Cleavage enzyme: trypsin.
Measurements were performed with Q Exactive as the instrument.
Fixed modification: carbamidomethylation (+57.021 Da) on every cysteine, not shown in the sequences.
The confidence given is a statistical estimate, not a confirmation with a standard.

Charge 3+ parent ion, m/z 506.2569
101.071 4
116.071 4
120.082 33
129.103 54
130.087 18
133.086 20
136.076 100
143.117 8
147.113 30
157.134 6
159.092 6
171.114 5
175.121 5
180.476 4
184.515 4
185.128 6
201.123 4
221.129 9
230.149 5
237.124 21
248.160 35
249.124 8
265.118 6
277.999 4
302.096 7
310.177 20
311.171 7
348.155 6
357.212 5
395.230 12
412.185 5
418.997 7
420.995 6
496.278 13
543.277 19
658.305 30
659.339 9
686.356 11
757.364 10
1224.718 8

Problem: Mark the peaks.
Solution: y(1) +K at 147.113, y(2) +T at 248.160, y(3) +F at 395.230, y(4) +T at 496.278, y(5) +Y at 659.339, b(3) +N[Deamidated]GE at 302.096, b(5) +KL at 543.277, b(6) +D at 658.305, b(7) +V at 757.364, y(1)-H2O at 129.103, y(1)-NH3 at 130.087, y(2)-H2O at 230.149, y(2)-NH3 2+ at 116.071, b(4)-H2O at 412.185, int(VT) at 201.123, int(TF-CO) at 221.129, int(TY-CO) at 237.124, int(TF) at 249.124, int(TY) at 265.118, int(KLD) at 357.212, Imm-F at 120.082, Imm-Y at 136.076

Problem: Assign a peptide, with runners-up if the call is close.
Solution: N[Deamidated]GEKLDVTYTFTK
Est. probability: 98%